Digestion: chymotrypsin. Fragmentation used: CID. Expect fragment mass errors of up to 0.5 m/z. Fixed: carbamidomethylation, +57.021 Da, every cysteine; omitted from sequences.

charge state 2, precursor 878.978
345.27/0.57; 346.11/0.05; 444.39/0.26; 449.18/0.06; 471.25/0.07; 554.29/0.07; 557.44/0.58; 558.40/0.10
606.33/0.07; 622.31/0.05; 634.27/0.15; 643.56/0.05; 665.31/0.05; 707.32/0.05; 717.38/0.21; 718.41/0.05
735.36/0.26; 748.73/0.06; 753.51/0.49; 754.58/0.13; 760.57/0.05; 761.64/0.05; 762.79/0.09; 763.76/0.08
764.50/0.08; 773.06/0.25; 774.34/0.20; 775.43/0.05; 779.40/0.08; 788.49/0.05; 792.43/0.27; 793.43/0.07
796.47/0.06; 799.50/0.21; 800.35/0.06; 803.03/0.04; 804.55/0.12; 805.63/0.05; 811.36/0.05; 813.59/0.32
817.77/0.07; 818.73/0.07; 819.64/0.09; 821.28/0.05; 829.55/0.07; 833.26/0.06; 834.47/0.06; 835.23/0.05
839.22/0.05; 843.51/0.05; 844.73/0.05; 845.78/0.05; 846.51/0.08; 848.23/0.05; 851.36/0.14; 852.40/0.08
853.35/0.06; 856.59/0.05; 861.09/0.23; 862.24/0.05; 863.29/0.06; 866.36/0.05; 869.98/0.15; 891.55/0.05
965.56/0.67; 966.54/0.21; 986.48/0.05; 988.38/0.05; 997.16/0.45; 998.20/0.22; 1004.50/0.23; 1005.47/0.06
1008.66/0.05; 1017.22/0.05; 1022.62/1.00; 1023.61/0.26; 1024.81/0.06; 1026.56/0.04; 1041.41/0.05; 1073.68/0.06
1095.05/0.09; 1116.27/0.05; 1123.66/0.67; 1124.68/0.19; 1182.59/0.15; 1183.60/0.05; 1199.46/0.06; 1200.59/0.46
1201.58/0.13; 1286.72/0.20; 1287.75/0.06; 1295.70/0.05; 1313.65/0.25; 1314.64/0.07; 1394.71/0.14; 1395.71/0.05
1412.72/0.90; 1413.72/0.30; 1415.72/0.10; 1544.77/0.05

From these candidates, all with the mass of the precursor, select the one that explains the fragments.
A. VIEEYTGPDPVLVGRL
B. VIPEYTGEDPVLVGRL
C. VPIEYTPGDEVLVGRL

Choice A (VIEEYTGPDPVLVGRL). Matches among the b and y ions: 22 for A, 14 for B and 9 for C.

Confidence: 0.99
Peak labels: y3 345.27, y4 444.39, y5 557.44, y7 753.51, y9 965.56, y10 1022.62, y11 1123.66, y12 1286.72, y13 1415.72, y14 1544.77, y14^2+ 773.06, y15^2+ 829.55, b4 471.25, b5 634.27, b6 735.36, b7 792.43, b9 1004.50, b11 1200.59, b12 1313.65, b13 1412.72, b15^2+ 813.59, b6-H2O 717.38, b7-H2O 774.34, b9-H2O 986.48, b11-H2O 1182.59, b12-H2O 1295.70, b13-H2O 1394.71, a5 606.33, a6 707.32, precursor-H2O^2+ 869.98, y5 isotope 558.40, b6-H2O isotope 718.41, y7 isotope 754.58, b7-H2O isotope 775.43, b7 isotope 793.43, y9 isotope 966.54, b9 isotope 1005.47, y10 isotope 1023.61, y11 isotope 1124.68, b11-H2O isotope 1183.60, b11 isotope 1201.58, y12 isotope 1287.75, b12 isotope 1314.64, b13-H2O isotope 1395.71, b13 isotope 1413.72